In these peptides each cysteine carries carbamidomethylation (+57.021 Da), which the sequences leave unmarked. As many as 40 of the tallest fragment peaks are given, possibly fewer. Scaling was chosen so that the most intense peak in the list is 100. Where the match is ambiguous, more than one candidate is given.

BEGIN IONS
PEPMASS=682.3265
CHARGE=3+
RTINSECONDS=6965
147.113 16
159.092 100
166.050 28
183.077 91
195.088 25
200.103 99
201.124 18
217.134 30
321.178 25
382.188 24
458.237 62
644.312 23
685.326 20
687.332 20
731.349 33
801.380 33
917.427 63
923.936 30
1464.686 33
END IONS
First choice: AQPFHGTFLEWSWHSSK
Posterior probability: 99%
Chemical formula: C97H129N25O25
Calculated monoisotopic mass: 2043.9591 Da
Intensity explained: 81%
Cleavages seen: 9 of 16
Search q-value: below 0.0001
Protein: Acetyl-CoA carboxylase (pod-2, H2L0M0)
Organism: Caenorhabditis elegans
Measured neutral mass: 2043.958 Da
Order not shown by the fragments: A1-Q2, P3-F4, G6-E10
Matched peaks: 147.113 y1; 159.092 W immonium; 183.077 b2-NH3; 195.088 int. HG; 200.103 b2; 321.178 y3; 382.188 int. PFH; 458.237 y4; 644.312 y5; 731.349 y6; 801.380 y13++; 917.427 y7; 1464.686 y12

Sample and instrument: The sample was prepared from Caenorhabditis elegans. Sample conditions: material: whole animals, neuronal proteins labelled by TurboID; genotype: pan-neuronal pkc-1(A160E) gain of function; pan-neuronal TurboID; time: young adult; extract: streptavidin-enriched proteins, total peptides. Proteolytic enzyme: trypsin. The mass spectrometer used was Q Exactive HF, with HCD as the fragmentation method.